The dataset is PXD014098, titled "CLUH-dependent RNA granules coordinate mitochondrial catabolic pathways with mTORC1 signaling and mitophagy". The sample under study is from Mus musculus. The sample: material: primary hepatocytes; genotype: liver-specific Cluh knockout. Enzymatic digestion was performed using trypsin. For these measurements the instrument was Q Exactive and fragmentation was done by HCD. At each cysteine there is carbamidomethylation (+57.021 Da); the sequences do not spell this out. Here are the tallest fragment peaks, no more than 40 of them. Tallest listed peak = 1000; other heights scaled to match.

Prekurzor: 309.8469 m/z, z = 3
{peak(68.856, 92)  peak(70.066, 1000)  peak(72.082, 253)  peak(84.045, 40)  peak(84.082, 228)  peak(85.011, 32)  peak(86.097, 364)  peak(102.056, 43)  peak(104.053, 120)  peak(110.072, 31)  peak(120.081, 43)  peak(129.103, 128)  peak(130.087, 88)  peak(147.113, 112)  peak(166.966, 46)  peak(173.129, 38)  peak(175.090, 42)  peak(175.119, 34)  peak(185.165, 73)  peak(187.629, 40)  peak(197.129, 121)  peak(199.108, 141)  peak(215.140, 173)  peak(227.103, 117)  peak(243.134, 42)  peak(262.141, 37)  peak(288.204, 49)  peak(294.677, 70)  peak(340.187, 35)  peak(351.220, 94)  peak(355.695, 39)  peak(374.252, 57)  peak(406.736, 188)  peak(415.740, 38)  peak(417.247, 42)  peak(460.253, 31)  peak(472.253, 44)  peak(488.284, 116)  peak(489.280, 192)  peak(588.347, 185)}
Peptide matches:
1. PELVDRAK [0.99]
Molecular formula: C40H70N12O13; Calculated mass: 926.5185 Da; Error: +0.4 ppm; Matched intensity: 80%; Observed mass: 926.519 Da; Peptide ends: one end was not made by the enzyme; Stretches of unproven order: none
Peak identities: 70.066: Imm-P; 72.082: Imm-V; 84.045: Imm-E-H2O; 84.082: Imm-K-NH3; 86.097: Imm-L/I; 102.056: Imm-E; 129.103: y1-H2O; 130.087: y1-NH3; 147.113: y1; 187.629: y3++; 199.108: a2; 215.140: int. EL-CO; 227.103: b2; 243.134: int. EL; 294.677: y5++; 340.187: b3; 351.220: y6++; 355.695: b6++; 374.252: y3; 406.736: y7-H2O++; 415.740: y7++; 472.253: y4-NH3; 489.280: y4; 588.347: y5